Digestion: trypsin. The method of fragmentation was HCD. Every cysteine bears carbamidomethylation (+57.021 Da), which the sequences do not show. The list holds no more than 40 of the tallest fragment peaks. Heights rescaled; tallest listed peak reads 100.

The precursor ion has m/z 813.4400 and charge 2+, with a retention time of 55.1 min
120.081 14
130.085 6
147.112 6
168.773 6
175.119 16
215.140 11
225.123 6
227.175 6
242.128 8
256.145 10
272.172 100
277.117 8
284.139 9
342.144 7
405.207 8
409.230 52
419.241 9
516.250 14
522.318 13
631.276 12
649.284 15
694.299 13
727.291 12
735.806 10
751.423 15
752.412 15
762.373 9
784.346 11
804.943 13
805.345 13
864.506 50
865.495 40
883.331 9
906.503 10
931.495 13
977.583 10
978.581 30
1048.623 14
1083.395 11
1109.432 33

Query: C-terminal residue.
Arginine, written R.

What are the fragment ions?
imm F	120.081
y1	175.119
int(LT)	215.140
int(IL)	227.175
y2	272.172
int(FE)	277.117
y3	409.230
y4	522.318
b6-H2O	631.276
b6	649.284
y6	751.423
b7	762.373
y7	864.506
y8	977.583
y9	1048.623

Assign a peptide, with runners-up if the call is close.
Q[Deamidated]TFEAAILTQLHPR, 98%

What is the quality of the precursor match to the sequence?
Error +5.0 ppm vs. calculated m/z 813.4359.

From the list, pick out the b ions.
b6 and b7.

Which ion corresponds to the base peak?
What appears at m/z 272.172 is y2, namely the last 2 residues (PR), charge 1+.